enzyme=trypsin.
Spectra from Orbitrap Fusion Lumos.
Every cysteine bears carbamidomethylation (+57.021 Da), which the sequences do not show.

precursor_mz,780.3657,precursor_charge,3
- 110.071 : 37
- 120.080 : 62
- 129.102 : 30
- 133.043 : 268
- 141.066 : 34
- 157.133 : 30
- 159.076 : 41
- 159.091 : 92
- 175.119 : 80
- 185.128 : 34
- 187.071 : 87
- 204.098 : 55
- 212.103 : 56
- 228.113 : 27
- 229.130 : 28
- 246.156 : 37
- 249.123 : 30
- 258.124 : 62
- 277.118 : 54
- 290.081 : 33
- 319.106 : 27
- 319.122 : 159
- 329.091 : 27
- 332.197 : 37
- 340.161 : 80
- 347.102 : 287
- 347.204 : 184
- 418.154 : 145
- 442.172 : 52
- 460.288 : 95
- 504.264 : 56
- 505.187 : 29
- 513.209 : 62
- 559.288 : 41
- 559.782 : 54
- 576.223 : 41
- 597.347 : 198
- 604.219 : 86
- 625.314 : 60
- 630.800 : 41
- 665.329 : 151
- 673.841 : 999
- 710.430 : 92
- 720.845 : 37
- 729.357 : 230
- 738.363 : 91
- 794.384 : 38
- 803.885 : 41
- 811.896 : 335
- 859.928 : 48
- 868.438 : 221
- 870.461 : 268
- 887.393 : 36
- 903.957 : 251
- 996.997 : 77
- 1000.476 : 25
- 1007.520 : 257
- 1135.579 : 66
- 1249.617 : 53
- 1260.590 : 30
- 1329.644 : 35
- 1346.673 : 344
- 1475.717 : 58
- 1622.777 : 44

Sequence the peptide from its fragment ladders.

Precursor m/z 780.3657 at 3+ works out to 2338.075 Da neutral mass.

y series, read from the C-terminus, beginning at water plus a proton (19.018):
y1 175.119: +156.101 = R
y2 246.156: +71.037 = A
y3 347.204: +101.048 = T
y4 460.288: +113.084 = L/I
y5 597.347: +137.059 = H
y6 710.430: +113.083 = L/I
y7 870.461: +160.031 = C(+57.02)
y8 1007.520: +137.059 = H
y9 1135.579: +128.059 = Q
y10 1249.617: +114.038 = N
y11 1346.673: +97.056 = P
y12 1475.717: +129.044 = E
y13 1622.777: +147.060 = F
How far from the last y ion to MH+? 716.31 = a stretch of undetermined residues

The b series is read from the N-terminus and starts from a proton (1.007):
b(n) 187.071: +186.064 = possibly W, or A + D, or E + G
b(n) 347.102: +160.031 = C(+57.02)
b(n) 604.219: +257.117 = possibly A + W, or E + Q

The complement of y 1622.777 lies 113.09 from b 604.219: L/I

Combined: (186.064 Da)C(257.117 Da)LFEPNQHCLHLTAR. These steps give only the mass of each gap. L stands for leucine or isoleucine, which have the same mass.

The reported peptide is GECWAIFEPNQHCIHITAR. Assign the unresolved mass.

The gap of 186.064 is GE, calculated 186.064.
The gap of 257.117 is WA, calculated 257.116.
Whole peptide: calculated 2338.074 Da, measured 2338.075.

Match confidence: near certain, 99%
Labelled peaks: immonium H 110.071 | immonium F 120.080 | immonium C(cam) 133.043 | internal AI-CO 157.133 | a2 159.076 | immonium W 159.091 | y1 175.119 | internal AI 185.128 | b2 187.071 | internal PN 212.103 | y2-NH3 229.130 | y2 246.156 | internal FE-CO 249.123 | internal WA 258.124 | internal FE 277.118 | internal EC 290.081 | a3 319.106 | b3-H2O 329.091 | internal AIF 332.197 | internal PNQ 340.161 | b3 347.102 | y3 347.204 | internal CWA 418.154 | y4 460.288 | y8++ 504.264 | y9-H2O++ 559.288 | y9-NH3++ 559.782 | a5 576.223 | y5 597.347 | b5 604.219 | y10++ 625.314 | y11-NH3++ 665.329 | y11++ 673.841 | y6 710.430 | y12-H2O++ 729.357 | y12++ 738.363 | y13++ 811.896 | y14-NH3++ 859.928 | y14++ 868.438 | y7 870.461 | y15++ 903.957 | y16++ 996.997 | y8 1007.520 | y9 1135.579 | y10 1249.617 | y11-NH3 1329.644 | y11 1346.673 | y12 1475.717 | y13 1622.777